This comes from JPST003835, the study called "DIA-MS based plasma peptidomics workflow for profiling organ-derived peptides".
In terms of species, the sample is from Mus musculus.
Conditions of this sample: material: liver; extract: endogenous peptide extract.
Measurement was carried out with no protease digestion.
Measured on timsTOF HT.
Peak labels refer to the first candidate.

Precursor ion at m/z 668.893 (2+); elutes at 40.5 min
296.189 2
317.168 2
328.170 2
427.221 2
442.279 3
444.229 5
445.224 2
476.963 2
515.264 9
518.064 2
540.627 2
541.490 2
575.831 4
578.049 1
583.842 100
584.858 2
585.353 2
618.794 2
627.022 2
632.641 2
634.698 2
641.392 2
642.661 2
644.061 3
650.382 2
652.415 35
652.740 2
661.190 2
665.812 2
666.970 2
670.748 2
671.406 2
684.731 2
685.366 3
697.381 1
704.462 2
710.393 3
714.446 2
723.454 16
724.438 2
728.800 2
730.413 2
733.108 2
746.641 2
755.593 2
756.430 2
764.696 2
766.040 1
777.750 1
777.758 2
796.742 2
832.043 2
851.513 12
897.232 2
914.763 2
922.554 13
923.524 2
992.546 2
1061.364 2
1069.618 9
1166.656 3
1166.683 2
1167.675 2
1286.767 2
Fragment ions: y4+ (442.279), PFAQ internal (444.229), PFAQA internal (515.264), y11++ (583.842), y6+ (652.415), b7+ (685.366), y7+ (723.454), y8+ (851.513), y9+ (922.554), y10+ (1069.618), y11+ (1166.656)
ID: GIPFAQAPLGPLR - 0.99
Modified residues: none | Elemental formula: C63H101N17O15 | Monoisotopic mass: 1335.7663 Da | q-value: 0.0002 | Protein's organism: Mus musculus | Neutral mass: 1335.771 Da | Order not fixed by the main ion series: G1-I2, P8-L9, G10-R13